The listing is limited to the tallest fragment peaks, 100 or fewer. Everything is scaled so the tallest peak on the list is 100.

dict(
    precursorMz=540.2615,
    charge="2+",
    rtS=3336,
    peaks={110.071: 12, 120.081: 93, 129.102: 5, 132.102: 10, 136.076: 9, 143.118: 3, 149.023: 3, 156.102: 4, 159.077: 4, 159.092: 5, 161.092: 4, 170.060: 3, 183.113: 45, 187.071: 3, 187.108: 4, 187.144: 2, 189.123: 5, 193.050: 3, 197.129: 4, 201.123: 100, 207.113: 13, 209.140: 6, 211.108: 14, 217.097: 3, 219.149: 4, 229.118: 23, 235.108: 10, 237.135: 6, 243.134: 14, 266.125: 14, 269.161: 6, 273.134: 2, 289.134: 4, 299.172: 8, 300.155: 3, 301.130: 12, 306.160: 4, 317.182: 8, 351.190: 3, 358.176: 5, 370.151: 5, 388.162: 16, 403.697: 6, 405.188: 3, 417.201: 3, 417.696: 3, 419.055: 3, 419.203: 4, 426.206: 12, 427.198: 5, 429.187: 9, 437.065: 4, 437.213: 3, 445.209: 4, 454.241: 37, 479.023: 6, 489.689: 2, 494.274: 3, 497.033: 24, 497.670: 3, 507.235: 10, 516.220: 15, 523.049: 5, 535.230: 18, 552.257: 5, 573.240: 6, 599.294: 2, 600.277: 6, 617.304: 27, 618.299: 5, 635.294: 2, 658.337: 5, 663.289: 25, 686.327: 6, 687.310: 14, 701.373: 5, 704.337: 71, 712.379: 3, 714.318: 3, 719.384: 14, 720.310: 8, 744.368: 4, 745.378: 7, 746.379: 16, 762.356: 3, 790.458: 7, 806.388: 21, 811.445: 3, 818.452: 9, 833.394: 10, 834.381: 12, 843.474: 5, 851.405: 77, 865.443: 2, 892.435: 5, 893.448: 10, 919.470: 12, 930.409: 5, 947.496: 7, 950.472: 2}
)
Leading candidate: EVFSYHQGL (99%)
Error: +0.1 ppm | Share of listed intensity explained: 63% | Source protein: Phenylalanine--tRNA ligase alpha subunit (FARSA, Q9Y285) | Precursor neutral mass: 1078.508 Da | Residues the ladder does not order: none
Annotated peaks: imm. H = 110.071, imm. F = 120.081, y1 = 132.102, imm. Y = 136.076, y2 = 189.123, a2 = 201.123, internal FS-CO = 207.113, b2-H2O = 211.108, internal FS-H2O = 217.097, b2 = 229.118, internal FS = 235.108, internal HQ = 266.125, internal YH-CO = 273.134, y3-H2O = 299.172, y3-NH3 = 300.155, internal YH = 301.130, y3 = 317.182, b3-H2O = 358.176, internal SYH-H2O = 370.151, internal SYH = 388.162, y7-H2O^2 = 417.201, y7-NH3^2 = 417.696, y7^2 = 426.206, internal YHQ = 429.187, y4-NH3 = 437.213, b4-H2O = 445.209, y4 = 454.241, internal SYHQ = 516.220, internal FSYH = 535.230, y5-NH3 = 600.277, y5 = 617.304, y6-H2O = 686.327, y6-NH3 = 687.310, y6 = 704.337, y7-H2O = 833.394, y7-NH3 = 834.381, y7 = 851.405, b8-H2O = 930.409, y8 = 950.472

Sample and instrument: The sample material stems from Homo sapiens. The sample: extract: HLA-I bound peptides (immunoprecipitation). Prep note: protease digestion skipped. Precursors were fragmented using HCD; instrument: Orbitrap Fusion Lumos.